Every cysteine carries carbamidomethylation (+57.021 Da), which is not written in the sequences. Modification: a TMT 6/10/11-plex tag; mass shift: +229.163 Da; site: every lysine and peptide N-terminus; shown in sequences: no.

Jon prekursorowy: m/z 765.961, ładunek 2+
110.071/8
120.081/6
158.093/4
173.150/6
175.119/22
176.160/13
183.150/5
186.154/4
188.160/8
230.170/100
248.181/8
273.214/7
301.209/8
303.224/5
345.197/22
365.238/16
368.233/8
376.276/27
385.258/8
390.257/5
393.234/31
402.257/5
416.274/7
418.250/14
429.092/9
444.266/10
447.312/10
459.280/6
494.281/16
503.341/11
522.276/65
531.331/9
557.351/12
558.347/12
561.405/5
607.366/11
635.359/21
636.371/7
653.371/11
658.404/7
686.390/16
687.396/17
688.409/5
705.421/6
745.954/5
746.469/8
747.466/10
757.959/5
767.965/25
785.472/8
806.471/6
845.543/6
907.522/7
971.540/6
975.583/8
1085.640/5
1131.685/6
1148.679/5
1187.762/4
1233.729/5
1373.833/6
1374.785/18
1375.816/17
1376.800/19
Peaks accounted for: y1 at 376.276; y2 at 447.312; y5 at 746.469; y6 at 845.543; b1 at 345.197; b2 at 444.266; b3 at 557.351; b4 at 686.390; b5 at 785.472; b7 at 971.540; a2 at 416.274; cleaved tag at 230.170
Proposed peptide: DVLEVGELAK (99%)
Formula: C63[13C]8H121N13[15N]2O21
Monoisotopic mass: 1529.9071 Da
Matched intensity: 29%
Protein: N-alpha-acetyltransferase 50 (Naa50, A0A8I5ZQ10)
Residues: 59-68
Species: Rattus norvegicus
Neutral mass: 1529.907 Da

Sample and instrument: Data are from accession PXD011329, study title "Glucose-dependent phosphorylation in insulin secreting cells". Biological source: Rattus norvegicus. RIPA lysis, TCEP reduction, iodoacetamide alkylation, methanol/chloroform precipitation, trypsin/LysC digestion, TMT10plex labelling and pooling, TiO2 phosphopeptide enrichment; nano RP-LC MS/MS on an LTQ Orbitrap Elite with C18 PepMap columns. Sample details: strain: INS-1E; material: cell lysate; medium: Krebs-Ringer bicarbonate HEPES buffer; multiplexed conditions: high glucose 16.7 mM and low glucose 2.5 mM at 5, 30 and 60 min. The proteins underwent trypsin digestion. The data come from LTQ Orbitrap Elite.